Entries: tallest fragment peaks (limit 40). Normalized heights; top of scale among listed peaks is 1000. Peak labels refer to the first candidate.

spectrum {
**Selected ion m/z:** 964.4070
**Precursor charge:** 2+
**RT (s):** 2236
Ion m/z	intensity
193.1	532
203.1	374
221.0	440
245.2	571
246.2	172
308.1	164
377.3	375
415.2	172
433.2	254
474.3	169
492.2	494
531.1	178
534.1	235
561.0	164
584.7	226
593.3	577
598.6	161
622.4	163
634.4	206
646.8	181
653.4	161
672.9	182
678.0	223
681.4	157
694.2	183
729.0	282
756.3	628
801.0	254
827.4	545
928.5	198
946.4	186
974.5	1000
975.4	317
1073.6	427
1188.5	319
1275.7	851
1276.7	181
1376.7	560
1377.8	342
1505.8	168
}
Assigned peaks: {"y8": 974.5, "y11": 1275.7, "y6": 756.3, "y5": 593.3, "y12": 1376.7, "y7": 827.4, "a2": 193.1, "y4": 492.2, "b2": 221.0, "y9": 1073.6, "y3": 377.3, "b2-H2O": 203.1, "y12 iso1": 1377.8, "y10": 1188.5, "y8 iso1": 975.4, "b5-H2O": 534.1, "y11 iso1": 1276.7, "y4-H2O": 474.3, "y13": 1505.8, "b3": 308.1, "b6": 653.4}
Leading candidate: GYSDETSDVFAYTDTEK
Match probability: 99%
Modifications: none
Calculated monoisotopic mass: 1926.8007 Da
Protein match: Galactose-1-phosphate uridylyltransferase (galT, B8I4V5)
Residues the ladder does not order: G1-Y2, T15-K17

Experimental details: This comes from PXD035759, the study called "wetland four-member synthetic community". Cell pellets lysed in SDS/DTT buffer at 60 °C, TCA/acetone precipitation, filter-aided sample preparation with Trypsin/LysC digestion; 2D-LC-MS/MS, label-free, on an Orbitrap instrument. Experimental condition: organism: Ruminiclostridium cellulolyticum + Desulfovibrio vulgaris + Methanospirillum hungatei + Methanosaeta concilii; strain: H10 + Hildenborough + JF-1 + GP6; material: cells (quad-culture cell pellet); medium: modified VM medium with 10 g/L cellulose. The peptides result from digestion with trypsin. Spectra were recorded on LTQ Orbitrap Elite using HCD fragmentation. Fragment tolerance: 0.5 m/z.